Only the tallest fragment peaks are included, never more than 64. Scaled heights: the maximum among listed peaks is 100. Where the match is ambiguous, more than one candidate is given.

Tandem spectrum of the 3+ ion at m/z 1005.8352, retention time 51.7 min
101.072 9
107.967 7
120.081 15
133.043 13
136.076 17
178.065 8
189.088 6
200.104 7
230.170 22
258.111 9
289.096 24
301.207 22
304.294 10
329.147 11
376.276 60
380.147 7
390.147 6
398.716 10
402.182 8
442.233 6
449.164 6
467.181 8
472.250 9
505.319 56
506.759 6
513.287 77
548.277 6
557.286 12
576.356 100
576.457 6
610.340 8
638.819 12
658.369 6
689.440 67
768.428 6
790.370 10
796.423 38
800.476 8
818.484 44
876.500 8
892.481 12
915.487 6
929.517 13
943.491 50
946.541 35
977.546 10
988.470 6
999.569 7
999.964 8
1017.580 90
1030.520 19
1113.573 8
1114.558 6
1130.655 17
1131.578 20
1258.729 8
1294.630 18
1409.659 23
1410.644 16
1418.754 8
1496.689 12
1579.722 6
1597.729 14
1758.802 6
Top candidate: [TMT6plex]-APDPWFSTYDSTC[Carbamidomethyl]QIAQEIAEK[TMT6plex], probability 99%
Theoretical neutral mass: 3014.4737 Da
Precursor mass error: +3.3 ppm
Bonds covered: 20 of 21
Protein match: Syntaxin-8 (Stx8, Q9Z2Q7)
Protein positions: 2-23
Species: Rattus norvegicus
Interpreted peaks: 101.072 is imm. Q, 120.081 is imm. F, 133.043 is imm. C(cam), 136.076 is imm. Y, 189.088 is int ST, 200.104 is int AQ, 230.170 is intact tag, 258.111 is int QE, 289.096 is int C[Carbamidomethyl]Q, 301.207 is b1, 329.147 is int AQE, 376.276 is y1, 380.147 is int TYD, 390.147 is int TC[Carbamidomethyl]Q, 402.182 is int C[Carbamidomethyl]QI, 442.233 is int IAQE, 467.181 is int STYD, 505.319 is y2, 513.287 is b3, 576.356 is y3, 610.340 is b4, 689.440 is y4, 768.428 is a5, 796.423 is b5, 800.476 is y5-H2O, 818.484 is y5, 929.517 is y6-NH3, 943.491 is b6, 946.541 is y6, 999.569 is y7-H2O, 1017.580 is y7, 1030.520 is b7, 1130.655 is y8, 1131.578 is b8, 1258.729 is y9, 1294.630 is b9, 1409.659 is b10, 1418.754 is y10, 1496.689 is b11, 1579.722 is b12-H2O, 1597.729 is b12

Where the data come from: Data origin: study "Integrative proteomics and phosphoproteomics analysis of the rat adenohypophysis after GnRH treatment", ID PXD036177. The specimen is from Rattus norvegicus. The sample: material: adenohypophysis; multiplexed conditions: negative control and GnRH (gonadorelin) treated. Proteins were proteolysed with trypsin. MS instrument: Q Exactive HF | fragmentation: HCD.